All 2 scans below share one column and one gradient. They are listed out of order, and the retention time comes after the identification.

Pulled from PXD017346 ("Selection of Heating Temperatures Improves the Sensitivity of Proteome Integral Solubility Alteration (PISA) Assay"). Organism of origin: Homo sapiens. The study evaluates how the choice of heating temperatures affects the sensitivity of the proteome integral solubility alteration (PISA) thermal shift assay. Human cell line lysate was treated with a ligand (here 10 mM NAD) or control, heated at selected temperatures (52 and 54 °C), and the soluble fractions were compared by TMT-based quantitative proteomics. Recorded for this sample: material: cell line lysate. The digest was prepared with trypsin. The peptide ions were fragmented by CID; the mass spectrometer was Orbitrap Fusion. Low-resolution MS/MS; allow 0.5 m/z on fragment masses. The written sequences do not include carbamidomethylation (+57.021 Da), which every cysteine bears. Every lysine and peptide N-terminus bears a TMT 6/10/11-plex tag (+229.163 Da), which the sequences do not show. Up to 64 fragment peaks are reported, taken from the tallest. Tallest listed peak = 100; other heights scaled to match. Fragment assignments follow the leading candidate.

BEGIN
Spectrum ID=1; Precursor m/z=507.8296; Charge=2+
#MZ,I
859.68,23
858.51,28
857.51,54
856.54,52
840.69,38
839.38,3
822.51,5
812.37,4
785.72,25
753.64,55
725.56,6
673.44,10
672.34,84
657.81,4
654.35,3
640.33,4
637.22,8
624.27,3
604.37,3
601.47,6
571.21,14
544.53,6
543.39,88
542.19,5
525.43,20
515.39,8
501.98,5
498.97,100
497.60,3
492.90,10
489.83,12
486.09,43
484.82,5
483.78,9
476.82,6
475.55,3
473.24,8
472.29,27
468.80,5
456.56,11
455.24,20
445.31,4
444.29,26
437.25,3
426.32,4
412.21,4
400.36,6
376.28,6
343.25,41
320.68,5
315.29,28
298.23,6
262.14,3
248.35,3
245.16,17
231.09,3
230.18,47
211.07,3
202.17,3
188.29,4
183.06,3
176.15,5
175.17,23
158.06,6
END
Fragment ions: y1-NH3 (158.06); y1 (175.17); y2-NH3 (245.16); y2 (262.14); a1 (315.29); b1 (343.25); b2-H2O (426.32); b2 (444.29); b2 M+1 (445.31); y4-NH3 (455.24); y4 (472.29); y4 M+1 (473.24); precursor-H2O++ (498.97); a3 (515.39); b3-H2O (525.43); b3 (543.39); b3 M+1 (544.53); y5 (571.21); b4 (640.33); y6-H2O (654.35); y6 (672.34); y6 M+1 (673.44); a5 (725.56); b5 (753.64); b6-H2O (822.51); b6 (840.69)
Hits:
* ITVPLSR: near certain
Eluted at 15.7 min

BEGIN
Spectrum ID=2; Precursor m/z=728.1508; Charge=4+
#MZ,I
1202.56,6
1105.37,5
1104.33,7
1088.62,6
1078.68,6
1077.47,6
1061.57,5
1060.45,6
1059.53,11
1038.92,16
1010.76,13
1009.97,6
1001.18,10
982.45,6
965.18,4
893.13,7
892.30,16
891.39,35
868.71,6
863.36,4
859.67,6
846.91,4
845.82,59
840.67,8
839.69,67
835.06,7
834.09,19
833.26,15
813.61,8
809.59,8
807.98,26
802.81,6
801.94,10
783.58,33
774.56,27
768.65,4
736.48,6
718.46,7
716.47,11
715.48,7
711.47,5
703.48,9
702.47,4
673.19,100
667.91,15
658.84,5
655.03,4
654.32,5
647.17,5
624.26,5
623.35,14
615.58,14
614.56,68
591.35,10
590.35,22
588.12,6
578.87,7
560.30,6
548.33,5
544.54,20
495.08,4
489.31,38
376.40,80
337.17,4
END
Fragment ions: y1 (376.40); y2 (489.31); b9++ (544.54); y3 (590.35); y3 M+1 (591.35); b11-H2O++ (614.56); b11++ (623.35); b12++ (673.19); y4 (703.48); y11-H2O++ (774.56); y11++ (783.58); b14++ (809.59); y12++ (833.26); y13++ (868.71); b7 (891.39); b7 M+1 (892.30); y16-H2O++ (1001.18); y16++ (1009.97); b18++ (1038.92); a9 (1059.53)
Hits:
* ALSGGLYPVSAVLCDDDIMLTIK: near certain
Eluted at 74.9 min